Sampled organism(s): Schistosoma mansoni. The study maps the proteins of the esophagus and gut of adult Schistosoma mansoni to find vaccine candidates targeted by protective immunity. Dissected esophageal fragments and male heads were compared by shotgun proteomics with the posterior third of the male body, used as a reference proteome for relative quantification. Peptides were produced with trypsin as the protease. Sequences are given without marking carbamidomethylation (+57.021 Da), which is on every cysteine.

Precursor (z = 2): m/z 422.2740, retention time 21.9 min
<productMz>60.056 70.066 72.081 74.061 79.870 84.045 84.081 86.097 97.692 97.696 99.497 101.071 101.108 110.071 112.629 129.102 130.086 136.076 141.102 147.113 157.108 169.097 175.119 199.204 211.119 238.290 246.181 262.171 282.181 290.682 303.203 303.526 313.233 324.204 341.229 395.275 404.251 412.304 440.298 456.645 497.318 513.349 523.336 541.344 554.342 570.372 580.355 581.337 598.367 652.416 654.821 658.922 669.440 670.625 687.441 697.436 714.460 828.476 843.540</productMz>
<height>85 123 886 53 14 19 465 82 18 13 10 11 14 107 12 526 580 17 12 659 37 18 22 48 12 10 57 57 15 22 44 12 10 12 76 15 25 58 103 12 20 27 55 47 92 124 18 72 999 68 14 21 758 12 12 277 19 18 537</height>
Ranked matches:
1. RALVTGVK, 0.99
Chemical formula: C37H70N12O10; Theoretical neutral mass: 842.5338 Da; Mass error: -0.4 ppm; Residues the ladder does not order: A2-L3
Fragment assignments:
imm V 72.08
imm T 74.06
imm K-NH3 84.08
imm L/I 86.10
imm K 101.11
y1-H2O 129.10
y1-NH3 130.09
y1 147.11
b2-NH3 211.12
y2 246.18
b5-H2O++ 262.17
b6-H2O++ 290.68
y3 303.20
a3 313.23
b3-NH3 324.20
b3 341.23
y4 404.25
a4 412.30
b4 440.30
a5 513.35
b5-H2O 523.34
b5 541.34
a6 570.37
b6-H2O 580.36
b6-NH3 581.34
b6 598.37
a7 669.44
y7 687.44
b7 697.44
p 843.54